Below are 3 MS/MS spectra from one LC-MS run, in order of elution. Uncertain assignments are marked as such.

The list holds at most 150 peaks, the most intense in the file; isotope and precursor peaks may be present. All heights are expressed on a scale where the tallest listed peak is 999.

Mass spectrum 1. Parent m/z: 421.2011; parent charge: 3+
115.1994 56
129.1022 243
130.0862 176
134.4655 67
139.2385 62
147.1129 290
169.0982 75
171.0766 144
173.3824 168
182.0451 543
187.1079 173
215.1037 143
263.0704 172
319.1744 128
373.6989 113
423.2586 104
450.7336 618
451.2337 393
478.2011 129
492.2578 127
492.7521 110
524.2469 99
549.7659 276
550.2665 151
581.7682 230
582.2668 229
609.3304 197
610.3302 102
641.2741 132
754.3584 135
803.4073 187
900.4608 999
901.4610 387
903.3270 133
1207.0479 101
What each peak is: y1-H2O (129.10) | y1-NH3 (130.09) | y1 (147.11) | a2 (187.11) | b2 (215.10) | int(DM(ox)) (263.07) | y6²⁺ (373.70) | y3 (423.26) | y8²⁺ (450.73) | y8²⁺ isotope (451.23) | y9²⁺ (524.25) | y10-CH4SO²⁺ (549.77) | y10-CH4SO²⁺ isotope (550.27) | y10²⁺ (581.77) | y10²⁺ isotope (582.27) | y5 (609.33) | y5 isotope (610.33) | int(PGHADY) (641.27) | y7 (803.41) | y8 (900.46) | y8 isotope (901.46)
Proposed sequence: VDM(ox)PGHADYIK (0.99)

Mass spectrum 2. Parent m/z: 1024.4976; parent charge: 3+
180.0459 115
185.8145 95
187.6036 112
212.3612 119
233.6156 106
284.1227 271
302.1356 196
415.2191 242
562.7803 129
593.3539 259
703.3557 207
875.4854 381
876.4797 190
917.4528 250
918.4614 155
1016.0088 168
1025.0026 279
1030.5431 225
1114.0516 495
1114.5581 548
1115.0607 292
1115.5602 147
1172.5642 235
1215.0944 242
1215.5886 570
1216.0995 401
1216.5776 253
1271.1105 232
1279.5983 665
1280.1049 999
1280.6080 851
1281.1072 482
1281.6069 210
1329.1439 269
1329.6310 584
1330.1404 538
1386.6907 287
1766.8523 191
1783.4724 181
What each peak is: b3-H2O (284.12) | b3 (302.14) | b4 (415.22) | y5 (593.35) | y8 (875.49) | y19²⁺ (1114.05) | y19²⁺ isotope (1114.56) | y19²⁺ 2nd isotope (1115.06) | y19²⁺ 3rd isotope (1115.56) | y21²⁺ (1215.09) | y21²⁺ isotope (1215.59) | y21²⁺ 2nd isotope (1216.10) | y22-NH3²⁺ (1271.11) | y22²⁺ (1279.60) | y22²⁺ isotope (1280.10) | y22²⁺ 2nd isotope (1280.61) | y22²⁺ 3rd isotope (1281.11) | y23²⁺ (1329.14) | y15 (1766.85)
Proposed sequence: ATELVESDPTYVMLQQ(deam)FENPANPAIHR (0.30); ATELVESDPTYVMLQ(deam)QFENPANPAIHR (0.30); ATELVESDPTYVMLQQFEN(deam)PANPAIHR (0.25)

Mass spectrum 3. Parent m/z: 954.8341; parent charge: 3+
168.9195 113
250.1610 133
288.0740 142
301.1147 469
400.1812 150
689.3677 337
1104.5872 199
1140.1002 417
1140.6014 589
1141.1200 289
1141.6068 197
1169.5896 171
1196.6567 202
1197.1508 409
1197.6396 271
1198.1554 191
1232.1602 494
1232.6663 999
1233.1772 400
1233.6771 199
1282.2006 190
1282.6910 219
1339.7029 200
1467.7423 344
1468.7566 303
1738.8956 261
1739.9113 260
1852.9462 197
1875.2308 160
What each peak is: b3 (301.11) | b4 (400.18) | y5-H2O (689.37) | y19²⁺ (1104.59) | y20²⁺ (1140.10) | y20²⁺ isotope (1140.60) | y9 (1169.59) | y21²⁺ (1196.66) | y21²⁺ isotope (1197.15) | y22²⁺ (1232.16) | y22²⁺ isotope (1232.67) | y22²⁺ 2nd isotope (1233.18) | y22²⁺ 3rd isotope (1233.68) | y12 (1467.74) | y12 isotope (1468.76) | y15 (1738.90) | y15 isotope (1739.91)
Proposed sequence: ANDVAIADQLLASIGQISDIFW(ox)ETKK (0.35)

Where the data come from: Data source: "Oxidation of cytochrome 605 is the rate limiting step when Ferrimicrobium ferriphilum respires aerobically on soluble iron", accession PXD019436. Sample from Ferrimicrobium acidiphilum DSM 19497. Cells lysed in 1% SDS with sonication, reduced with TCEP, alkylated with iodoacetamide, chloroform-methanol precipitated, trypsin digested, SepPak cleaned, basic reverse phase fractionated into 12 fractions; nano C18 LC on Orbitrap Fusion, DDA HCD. The sample: strain: DSM 19497; material: cells. Digestion protease: trypsin. The instrument in this experiment was Orbitrap Fusion; ions were fragmented by HCD.